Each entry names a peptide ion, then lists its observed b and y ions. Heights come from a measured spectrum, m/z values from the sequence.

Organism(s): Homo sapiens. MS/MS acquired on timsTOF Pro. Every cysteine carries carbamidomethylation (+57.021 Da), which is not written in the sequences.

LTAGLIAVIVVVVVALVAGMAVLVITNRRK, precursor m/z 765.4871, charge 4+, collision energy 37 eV
456.282 426 b5
569.366 147 b6
640.403 558 b7
650.898 646 y11^2
674.406 529 y5
679.408 808 y12^2
714.927 353 y13^2
739.471 308 b8
764.461 602 y14^2
821.003 734 y15^2
852.555 176 b9
856.522 676 y16^2
906.056 999 y17^2
951.624 147 b10
955.590 455 y18^2
1054.659 646 y20^2
1149.761 162 b12

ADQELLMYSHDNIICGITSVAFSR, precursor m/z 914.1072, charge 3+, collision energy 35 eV
262.151 306 y2
315.130 285 b3
409.219 530 y3
440.748 734 y8^2
444.173 380 b4
480.257 530 y4
549.274 619 y10^2
557.257 360 b5
579.325 788 y5
605.816 693 y11^2
662.358 476 y12^2
666.357 571 y6
670.341 258 b6
709.306 999 b12^2
719.380 367 y13^2
765.848 550 b13^2
767.405 659 y7
801.381 360 b7
822.390 333 b14^2
845.422 455 y15^2
880.489 313 y8
888.939 340 y16^2
930.916 489 b16^2
937.510 517 y9
964.444 428 b8
970.470 333 y17^2
987.458 272 b17^2
1035.990 320 y18^2
1037.982 95 b18^2
1051.476 326 b9
1092.532 217 y19^2
1097.541 170 y10
1149.074 231 y20^2
1210.625 320 y11
1277.625 143 y22^2
1417.605 150 b12
1530.689 170 b13

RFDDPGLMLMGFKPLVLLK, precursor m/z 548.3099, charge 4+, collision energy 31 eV
260.197 543 y2
316.145 806 b5^2
405.794 386 y7^2
534.231 999 b4
682.486 614 y6
688.305 579 b6
801.389 964 b7
810.581 859 y7
886.514 561 y16^2
1014.671 876 y9

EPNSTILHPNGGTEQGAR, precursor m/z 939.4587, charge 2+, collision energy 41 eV
529.225 999 b5
642.309 333 b6
755.393 159 b7
889.412 222 y9
892.452 428 b8
986.465 650 y10
1236.608 476 y12

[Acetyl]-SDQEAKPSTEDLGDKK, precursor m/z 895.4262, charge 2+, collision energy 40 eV
245.077 350 b2
275.208 378 y2
373.135 835 b3
390.235 264 y3
447.256 428 y4
502.178 999 b4
560.340 435 y5
573.215 799 b5
675.367 485 y6
701.310 235 b6
804.410 78 y7
905.457 178 y8
986.443 150 b9
992.490 150 y9
1089.542 521 y10
1115.485 371 b10
1217.637 150 y11
1230.512 71 b11
1288.674 78 y12
1515.645 150 b14

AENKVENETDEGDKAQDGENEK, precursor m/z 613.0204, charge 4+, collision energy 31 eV
393.193 385 b7^2
443.225 120 b4
509.744 999 y9^2
519.241 674 y4
542.293 759 b5
576.262 505 y5
595.768 253 y11^2
660.289 590 y12^2
671.336 289 b6
691.289 313 y6
717.803 638 y13^2
768.326 505 y14^2
780.345 445 b14^2
785.379 602 b7
819.348 120 y7
832.848 831 y15^2
890.385 120 y8
914.421 842 b8
954.391 289 y17^2
1018.480 722 y9
1067.972 120 y19^2

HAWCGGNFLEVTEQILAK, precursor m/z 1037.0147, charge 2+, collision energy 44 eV
209.103 736 b2
218.150 911 y2
331.234 579 y3
395.183 929 b3
444.318 421 y4
555.213 368 b4
572.377 175 y5
612.235 210 b5
701.419 894 y6
802.467 175 y7
901.535 701 y8
930.368 894 b8
1030.578 701 y9
1043.452 841 b9
1172.494 193 b10
1629.711 175 b14
1678.847 999 y15

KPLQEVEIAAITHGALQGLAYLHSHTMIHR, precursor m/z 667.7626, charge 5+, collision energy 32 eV
226.155 637 b2
339.239 98 b3
425.262 754 y3
467.298 225 b4
509.754 774 y8^2
540.308 705 b10^2
596.340 460 b5
647.827 833 y10^2
657.350 108 y5
683.346 401 y11^2
695.409 588 b6
739.888 588 y12^2
744.414 685 b14^2
768.399 989 y13^2
779.933 362 b15^2
794.409 558 y6
824.451 999 b7
832.428 196 y14^2
836.475 421 b16^2
881.441 529 y7
888.970 500 y15^2
924.489 196 y16^2
929.015 470 b18^2
937.535 206 b8
952.999 617 y17^2
985.557 118 b19^2
1008.572 108 b9
1018.500 500 y8
1102.607 666 b21^2
1128.595 617 y20^2
1192.694 372 b11

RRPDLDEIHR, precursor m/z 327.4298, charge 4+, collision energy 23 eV
263.148 500 b4^2
312.178 661 y2
313.210 999 b2
319.690 369 b5^2
377.204 400 b6^2
638.373 100 b5
669.331 192 y5

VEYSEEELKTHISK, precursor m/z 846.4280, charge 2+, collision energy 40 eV
229.118 747 b2
234.145 251 y2
347.229 597 y3
392.182 93 b3
479.214 539 b4
484.288 546 y4
585.336 999 y5
608.256 158 b5
713.430 625 y6
737.299 309 b6
826.515 431 y7
866.341 618 b7
955.557 280 y8
979.425 237 b8
1084.600 331 y9
1107.520 86 b9
1208.568 316 b10
1213.642 72 y10
1300.674 639 y11
1345.627 251 b11
1458.711 367 b12
1463.738 151 y12

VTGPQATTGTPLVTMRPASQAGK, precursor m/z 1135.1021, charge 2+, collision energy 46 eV
554.293 939 b6
655.341 480 b7
756.389 320 b8
914.458 679 b10
1046.541 999 y10

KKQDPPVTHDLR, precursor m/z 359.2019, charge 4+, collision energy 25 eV
270.648 630 y4^2
288.203 999 y2
299.171 601 b5^2
321.172 679 y5^2
385.256 495 b3
540.289 116 y4
641.337 398 y5
740.405 495 y6
793.457 97 b7
837.458 766 y7